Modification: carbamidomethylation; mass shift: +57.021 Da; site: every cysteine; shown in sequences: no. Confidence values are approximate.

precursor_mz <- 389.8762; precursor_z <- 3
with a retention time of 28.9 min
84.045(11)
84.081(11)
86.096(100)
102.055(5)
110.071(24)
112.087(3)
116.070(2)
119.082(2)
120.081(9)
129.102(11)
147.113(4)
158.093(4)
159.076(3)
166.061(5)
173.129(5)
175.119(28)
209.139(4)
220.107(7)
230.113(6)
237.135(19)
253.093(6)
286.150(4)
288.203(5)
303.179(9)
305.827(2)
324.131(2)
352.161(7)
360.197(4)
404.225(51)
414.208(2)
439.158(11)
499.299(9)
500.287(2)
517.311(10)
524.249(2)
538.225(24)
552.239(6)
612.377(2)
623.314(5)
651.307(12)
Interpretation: VHDADLLTQR - very strong
Mods: none
Formula: C49H82N16O17
Calculated monoisotopic mass: 1166.6044 Da
Mass error: +2.0 ppm
Protein's organism: Toxoplasma gondii
Measured neutral mass: 1166.607 Da
Residues whose order the peaks leave open: V1-H2, A4-D5
Matched peaks:
* 84.045 = immonium Q-NH3
* 86.096 = immonium L/I
* 110.071 = immonium H
* 112.087 = immonium R-NH3
* 158.093 = y1-NH3
* 175.119 = y1
* 209.139 = a2
* 230.113 = int TQ
* 237.135 = b2
* 253.093 = int HD
* 286.150 = y2-NH3
* 303.179 = y2
* 324.131 = int HDA
* 352.161 = b3
* 404.225 = y3
* 439.158 = int HDAD
* 499.299 = y4-H2O
* 500.287 = y4-NH3
* 517.311 = y4
* 538.225 = b5
* 612.377 = y5-H2O
* 623.314 = a6
* 651.307 = b6

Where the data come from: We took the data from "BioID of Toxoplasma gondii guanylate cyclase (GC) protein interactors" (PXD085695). Sample source (organism): Toxoplasma gondii RH. Recorded for this sample: strain: RH; material: tachyzoites (purified from human foreskin fibroblasts); treatment: biotin 160 µM; time: 18 h; medium: D10 medium on human foreskin fibroblasts; extract: streptavidin pull-down of biotinylated proteins, on-bead trypsin digest. Digestion: trypsin. Measurements were performed with Q Exactive as the instrument.